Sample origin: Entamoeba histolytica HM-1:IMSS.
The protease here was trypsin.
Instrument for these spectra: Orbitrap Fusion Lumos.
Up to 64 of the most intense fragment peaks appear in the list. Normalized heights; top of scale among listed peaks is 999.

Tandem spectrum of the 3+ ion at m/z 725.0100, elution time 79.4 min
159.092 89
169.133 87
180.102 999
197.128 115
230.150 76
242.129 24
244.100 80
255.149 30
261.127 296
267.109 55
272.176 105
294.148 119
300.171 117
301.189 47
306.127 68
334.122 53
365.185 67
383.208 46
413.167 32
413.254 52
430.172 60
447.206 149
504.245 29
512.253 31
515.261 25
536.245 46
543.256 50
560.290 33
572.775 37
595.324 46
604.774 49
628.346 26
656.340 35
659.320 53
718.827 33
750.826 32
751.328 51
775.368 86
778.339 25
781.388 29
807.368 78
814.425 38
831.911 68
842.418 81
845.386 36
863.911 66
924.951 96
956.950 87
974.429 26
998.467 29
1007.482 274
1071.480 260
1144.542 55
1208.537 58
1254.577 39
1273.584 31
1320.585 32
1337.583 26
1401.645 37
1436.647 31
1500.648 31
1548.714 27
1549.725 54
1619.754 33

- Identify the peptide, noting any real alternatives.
  IM(ox)WLLYEHPEADFFAM(ox)K (prob. 99%)

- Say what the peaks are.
  imm(W) 159.09
b2-CH4SO 197.13
y2-CH4SO 230.15
b2 261.13
y2 294.15
y3-CH4SO 301.19
y3 365.19
b3-CH4SO 383.21
int PEAD 413.17
int WLL 413.25
int YEH 430.17
b3 447.21
y9-CH4SO(2+) 504.25
y4 512.25
y9(2+) 536.25
int LYEH 543.26
b4 560.29
y10-CH4SO(2+) 572.78
y5-CH4SO 595.32
y10(2+) 604.77
y5 659.32
y12-CH4SO(2+) 718.83
y12(2+) 750.83
y12(2+)+i 751.33
y13-CH4SO(2+) 775.37
y7-CH4SO 781.39
y13(2+) 807.37
y14-CH4SO(2+) 831.91
y7 845.39
y14(2+) 863.91
y15-CH4SO(2+) 924.95
y15(2+) 956.95
y8 974.43
y9-CH4SO 1007.48
y9 1071.48
y10-CH4SO 1144.54
y10 1208.54
y11-CH4SO 1273.58
y11 1337.58
y12-CH4SO 1436.65
y12 1500.65
y13-CH4SO 1549.73